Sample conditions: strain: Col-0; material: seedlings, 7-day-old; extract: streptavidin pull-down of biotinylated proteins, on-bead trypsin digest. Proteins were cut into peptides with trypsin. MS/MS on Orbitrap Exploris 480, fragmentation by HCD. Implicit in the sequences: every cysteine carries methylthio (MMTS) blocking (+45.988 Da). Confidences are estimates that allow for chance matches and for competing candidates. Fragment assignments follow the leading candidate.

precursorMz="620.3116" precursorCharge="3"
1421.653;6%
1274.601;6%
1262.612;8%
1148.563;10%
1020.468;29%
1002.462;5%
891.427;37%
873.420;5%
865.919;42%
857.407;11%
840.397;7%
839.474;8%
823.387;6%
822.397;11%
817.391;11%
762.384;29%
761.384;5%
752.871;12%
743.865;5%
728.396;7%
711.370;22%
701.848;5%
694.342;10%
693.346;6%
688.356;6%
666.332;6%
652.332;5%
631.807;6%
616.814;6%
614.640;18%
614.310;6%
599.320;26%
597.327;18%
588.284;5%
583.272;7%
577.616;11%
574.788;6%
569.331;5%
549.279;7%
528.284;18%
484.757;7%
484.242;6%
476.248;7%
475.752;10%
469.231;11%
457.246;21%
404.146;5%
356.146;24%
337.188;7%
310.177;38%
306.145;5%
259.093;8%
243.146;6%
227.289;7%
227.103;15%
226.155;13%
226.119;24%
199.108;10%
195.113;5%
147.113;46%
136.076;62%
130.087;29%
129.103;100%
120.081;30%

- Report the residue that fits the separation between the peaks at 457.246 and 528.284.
  The spacing of 71.038 matches alanine (A), whose residue mass is 71.037.

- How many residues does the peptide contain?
  A total of 15 residues.

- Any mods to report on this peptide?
  No, none to report.

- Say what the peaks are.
  - y1, 147.113
- y2, 310.177
- y3, 457.246
- y4, 528.284
- y5, 599.320
- y6, 762.384
- y7, 891.427
- y8, 1020.468
- y9, 1148.563
- y9++, 574.788
- y10, 1262.612
- y10++, 631.807
- y11++, 688.356
- y12++, 752.871
- y13++, 817.391
- y14++, 865.919
- y14+++, 577.616
- b2, 226.155
- b4, 484.242
- b5, 597.327
- b6, 711.370
- b8++, 484.757
- b9++, 549.279
- b11++, 666.332
- b12++, 701.848
- y1-H2O, 129.103
- y1-NH3, 130.087
- y7-H2O, 873.420
- y8-H2O, 1002.462
- y12-H2O++, 743.865
- y14-NH3++, 857.407
- b3-H2O, 337.188
- b6-NH3, 694.342
- b8-H2O++, 475.752
- b8-NH3++, 476.248
- a5, 569.331
- parent-H2O+++, 614.310
- parent-NH3+++, 614.640
- int. PE-CO, 199.108
- int. PE, 227.103
- int. NK, 243.146
- int. EE, 259.093
- int. YAA, 306.145
- int. PEE, 356.146
- int. PEEI, 469.231
- int. PEEIN, 583.272
- F immonium, 120.081
- Y immonium, 136.076

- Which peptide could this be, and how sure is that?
  KPEEINKEEYAAFYK, 0.99